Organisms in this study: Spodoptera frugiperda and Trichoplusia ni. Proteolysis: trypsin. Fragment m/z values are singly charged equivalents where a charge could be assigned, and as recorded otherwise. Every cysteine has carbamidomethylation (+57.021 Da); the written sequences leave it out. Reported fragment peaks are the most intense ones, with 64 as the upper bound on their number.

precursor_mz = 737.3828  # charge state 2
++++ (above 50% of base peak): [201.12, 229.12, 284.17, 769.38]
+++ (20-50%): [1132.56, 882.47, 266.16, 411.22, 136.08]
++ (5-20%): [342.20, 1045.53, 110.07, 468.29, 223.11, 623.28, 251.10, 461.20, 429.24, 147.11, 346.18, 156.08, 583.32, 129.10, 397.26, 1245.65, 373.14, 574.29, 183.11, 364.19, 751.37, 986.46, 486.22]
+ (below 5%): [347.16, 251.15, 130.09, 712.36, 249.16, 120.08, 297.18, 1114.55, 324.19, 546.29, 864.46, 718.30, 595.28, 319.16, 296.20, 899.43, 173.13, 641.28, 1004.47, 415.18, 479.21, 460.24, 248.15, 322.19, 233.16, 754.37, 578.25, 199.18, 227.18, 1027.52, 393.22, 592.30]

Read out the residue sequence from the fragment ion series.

Neutral mass 1472.751 Da (precursor m/z 737.3828, 2+).

y ladder (C-terminus first), start = water + proton (19.018):
y1 147.11: +128.09 = K
y2 284.17: +137.06 = H
y3 397.26: +113.09 = L/I
y4 468.29: +71.03 = A
y5 583.32: +115.03 = D
y6 712.36: +129.04 = E
y7 769.38: +57.02 = G
y8 882.47: +113.09 = L/I
y9 1045.53: +163.06 = Y
y10 1132.56: +87.03 = S
y11 1245.65: +113.09 = L/I
Difference between MH+ and the last y ion: 228.11 = possibly D + L/I, or E + V, or M + P

b fragments, read from the N-terminus, starting with one proton (1.007):
b2 229.12: +228.11 = possibly D + L/I, or E + V, or M + P
b3 342.20: +113.08 = L/I
b4 429.24: +87.04 = S
b5 592.30: +163.06 = Y

The steps fix <gap 228.11>LSYLGEDALHK, where a mass stands for residues that they leave open. L stands for leucine or isoleucine, which have the same mass.

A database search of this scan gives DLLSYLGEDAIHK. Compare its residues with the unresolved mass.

DL weighs 228.111, for the gap of 228.11.
The whole peptide comes to 1472.751 Da, against 1472.751 measured.

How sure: near certain, 99%
Fragment matches: 147.11 -> y1 +K, 284.17 -> y2 +H, 397.26 -> y3 +I, 468.29 -> y4 +A, 583.32 -> y5 +D, 712.36 -> y6 +E, 769.38 -> y7 +G, 882.47 -> y8 +L, 1045.53 -> y9 +Y, 1132.56 -> y10 +S, 1245.65 -> y11 +L, 229.12 -> b2 +DL, 342.20 -> b3 +L, 429.24 -> b4 +S, 592.30 -> b5 +Y, 129.10 -> y1-H2O, 130.09 -> y1-NH3, 266.16 -> y2-H2O, 751.37 -> y7-H2O, 864.46 -> y8-H2O, 1027.52 -> y9-H2O, 1114.55 -> y10-H2O, 324.19 -> b3-H2O, 411.22 -> b4-H2O, 574.29 -> b5-H2O, 201.12 -> a2, 199.18 -> internal-LL-CO, 223.11 -> internal-SY-CO, 227.18 -> internal-LL, 251.10 -> internal-SY, 251.15 -> internal-IH, 322.19 -> internal-AIH, 346.18 -> internal-LSY-H2O, 364.19 -> internal-LSY, 373.14 -> internal-GEDA, 415.18 -> internal-LGED, 110.07 -> immonium H, 136.08 -> immonium Y